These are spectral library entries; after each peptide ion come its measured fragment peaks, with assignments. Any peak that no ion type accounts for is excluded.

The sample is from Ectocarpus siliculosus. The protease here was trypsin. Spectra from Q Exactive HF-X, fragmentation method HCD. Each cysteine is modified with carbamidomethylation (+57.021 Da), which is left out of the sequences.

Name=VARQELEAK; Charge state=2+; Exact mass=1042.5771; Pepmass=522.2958
m/z Abundance Annotation
84.081 31 immonium K-NH3
86.097 12 immonium L/I
101.071 3 immonium Q
101.108 4 immonium K
102.055 13 immonium E
112.087 3 immonium R-NH3
129.102 93 y1-H2O
130.087 35 y1-NH3
143.118 5 a2
147.113 78 y1
171.113 5 b2
200.139 14 y2-H2O
201.124 5 y2-NH3
215.138 3 internal-EL-CO
218.150 100 y2
243.134 4 internal-EL
292.661 4 b5^2
327.214 7 b3
329.180 11 y3-H2O
347.191 7 y3
349.204 6 b6^2
413.725 8 b7^2
455.270 4 b4
460.276 6 y4
472.758 3 y8^2
513.287 8 p-H2O^2
513.787 13 p-NH3^2
556.319 3 a5
584.315 25 b5
669.409 3 a6
697.397 24 b6
717.379 4 y6
798.453 20 a7
826.443 89 b7
869.480 13 a8
897.476 28 b8
927.485 3 y8-NH3
Estimated confidence: secure, 99%

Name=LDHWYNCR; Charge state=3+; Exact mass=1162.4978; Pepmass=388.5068
m/z Abundance Annotation
86.097 100 immonium L/I
87.056 4 immonium N
110.072 24 immonium H
112.087 5 immonium R-NH3
136.076 55 immonium Y
158.093 6 y1-NH3
159.092 18 immonium W
175.119 40 y1
201.124 9 a2
225.099 10 y3^2
335.150 12 y2
366.178 7 b3
432.166 4 y3-NH3
439.173 6 internal-DHW
449.193 17 y3
468.205 4 y6^2
516.711 4 y7-H2O^2
517.210 4 y7-H2O^2 isotope
612.253 15 y4
781.315 4 y5-NH3
798.336 20 y5
Estimated confidence: secure, 99%

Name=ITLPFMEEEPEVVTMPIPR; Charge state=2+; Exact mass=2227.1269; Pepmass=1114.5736
m/z Abundance Annotation
173.129 4 internal-VT-CO
175.119 13 y1
183.149 8 internal-LP-CO
187.144 5 a2
197.129 15 b2-H2O
201.124 3 internal-VT
211.145 4 internal-LP
215.139 10 b2
217.134 16 internal-PF-CO
227.103 4 internal-EP
245.128 28 internal-PF
255.146 5 y2-NH3
272.172 16 y2
310.212 11 b3-H2O
358.212 3 internal-LPF
376.169 15 internal-PFM
482.307 27 y4
489.251 4 internal-LPFM
505.210 23 internal-PFME
613.345 10 y5
634.253 14 internal-PFMEE
685.372 4 b6-H2O
714.396 20 y6
763.290 25 internal-PFMEEE
813.469 16 y7
912.526 8 y8
941.953 4 y16-H2O^2
950.957 20 y16^2
1007.493 7 y17^2
1041.565 6 y9
1138.628 100 y10
1267.668 26 y11
1396.714 28 y12
1525.755 33 y13
1656.794 18 y14
1803.850 7 y15
1804.865 9 y15 isotope
1900.936 26 y16
Estimated confidence: secure, 99%

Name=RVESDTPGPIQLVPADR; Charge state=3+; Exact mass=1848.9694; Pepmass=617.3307
m/z Abundance Annotation
175.119 53 y1
229.622 12 y4^2
339.204 14 internal-PIQ
441.211 16 y4-NH3
458.236 100 y4
470.231 21 b9^2
493.280 10 internal-PGPIQ
557.305 46 y5
581.837 9 y11^2
587.279 33 b5
647.341 10 b12^2
688.326 56 b6
781.424 17 y7-NH3
798.449 48 y7
842.400 76 b8
911.537 9 y8
Estimated confidence: secure, 99%

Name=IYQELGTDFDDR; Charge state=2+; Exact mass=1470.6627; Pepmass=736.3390
m/z Abundance Annotation
102.055 25 immonium E
120.081 54 immonium F
136.076 100 immonium Y
175.119 46 y1
249.160 74 a2
277.155 30 b2
290.146 51 y2
401.202 17 internal-ELGT
405.215 26 b3
421.172 20 internal-YQE
534.258 22 b4
552.241 28 y4
589.259 27 y10-H2O^2
667.268 15 y5
768.311 14 y6
825.337 92 y7
938.422 51 y8
1049.454 9 y9-H2O
1067.466 40 y9
1178.499 17 y10-NH3
1195.523 19 y10
Estimated confidence: secure, 99%

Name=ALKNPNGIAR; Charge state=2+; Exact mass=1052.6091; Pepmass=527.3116
m/z Abundance Annotation
84.082 22 immonium K-NH3
86.097 27 immonium L/I
87.056 4 immonium N
101.108 3 immonium K
112.087 6 immonium R-NH3
143.118 5 internal-GI-CO
157.134 36 a2
158.093 5 y1-NH3
171.113 2 internal-GI
175.119 37 y1
185.129 10 b2
242.186 6 internal-LK
243.147 7 internal-KN
246.157 3 y2
313.224 5 b3
314.184 5 y6^2
362.691 2 y7-NH3^2
409.260 5 b4-H2O
410.242 5 b4-NH3
416.264 3 y4
426.740 6 y8-NH3^2
427.269 23 b4
435.253 34 y8^2
491.794 3 y9^2
530.307 4 y5
627.358 100 y6
724.376 5 y7-NH3
741.401 65 y7
852.477 2 y8-NH3
869.497 15 y8
Estimated confidence: secure, 99%